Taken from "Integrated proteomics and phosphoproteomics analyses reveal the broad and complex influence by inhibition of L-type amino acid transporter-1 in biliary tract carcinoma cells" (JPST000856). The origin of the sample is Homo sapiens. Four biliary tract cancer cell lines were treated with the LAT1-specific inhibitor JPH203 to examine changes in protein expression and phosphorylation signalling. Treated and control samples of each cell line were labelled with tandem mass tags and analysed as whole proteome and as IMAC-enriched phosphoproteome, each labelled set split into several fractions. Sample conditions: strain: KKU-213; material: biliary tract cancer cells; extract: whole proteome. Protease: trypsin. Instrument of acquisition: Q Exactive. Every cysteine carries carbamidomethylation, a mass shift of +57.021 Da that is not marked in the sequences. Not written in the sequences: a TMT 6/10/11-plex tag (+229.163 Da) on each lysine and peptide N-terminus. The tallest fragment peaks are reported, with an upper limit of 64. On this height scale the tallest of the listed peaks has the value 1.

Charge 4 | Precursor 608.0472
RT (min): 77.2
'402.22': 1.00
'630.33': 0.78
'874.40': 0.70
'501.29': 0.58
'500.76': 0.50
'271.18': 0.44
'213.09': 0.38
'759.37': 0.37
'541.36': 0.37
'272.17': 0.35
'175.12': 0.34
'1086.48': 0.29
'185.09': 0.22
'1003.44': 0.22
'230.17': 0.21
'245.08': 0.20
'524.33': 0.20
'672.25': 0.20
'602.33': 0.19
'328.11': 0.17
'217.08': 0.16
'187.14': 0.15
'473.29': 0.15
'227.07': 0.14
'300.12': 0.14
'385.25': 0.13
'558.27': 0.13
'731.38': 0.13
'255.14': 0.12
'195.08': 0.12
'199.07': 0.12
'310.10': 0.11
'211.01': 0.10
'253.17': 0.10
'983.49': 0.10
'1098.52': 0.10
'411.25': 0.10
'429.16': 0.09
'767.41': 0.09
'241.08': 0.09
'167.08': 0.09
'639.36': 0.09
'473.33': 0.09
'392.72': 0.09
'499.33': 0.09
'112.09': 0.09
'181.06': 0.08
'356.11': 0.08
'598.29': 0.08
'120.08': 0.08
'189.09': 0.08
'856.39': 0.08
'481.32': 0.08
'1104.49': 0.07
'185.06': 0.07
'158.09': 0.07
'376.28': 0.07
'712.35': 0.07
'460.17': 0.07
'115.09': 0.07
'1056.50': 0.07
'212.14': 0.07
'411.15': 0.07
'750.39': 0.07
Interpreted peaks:
175.12  y1 +R
272.17  y2 +P
541.36  y4 +IR
271.18  y4^2
392.72  y6^2 +QD
500.76  y8^2 +SE
558.27  y9^2 +D
402.22  b2 +GD
501.29  b3 +V
630.33  b4 +E
759.37  b5 +E
874.40  b6 +D
1003.44  b7 +E
1104.49  b8 +T
158.09  y1-17
255.14  y2-17
411.25  y3-17
524.33  y4-17
639.36  y5-17
767.41  y6-17
983.49  y8-17
1098.52  y9-17
598.29  y10-17^2
856.39  b6-18
1086.48  b8-18
473.29  a3
602.33  a4
731.38  a5
185.09  internal-PD-28
189.09  internal-SE-28
199.07  internal-SE-18
213.09  internal-PD
217.08  internal-SE
227.07  internal-ED-18
245.08  internal-ED
300.12  internal-PDS
429.16  internal-PDSE
460.17  internal-DSEQ
672.25  internal-PDSEQD
112.09  imm R-17
230.17  cleaved tag
Leading candidate: GDVEEDETIPDSEQDIRPR
Probability correct: 0.99
Calculated monoisotopic mass: 2428.1557 Da
Precursor mass error: +1.7 ppm
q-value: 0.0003
Protein: Transportin-1 (TNPO1, Q92973)
Taxon: Homo sapiens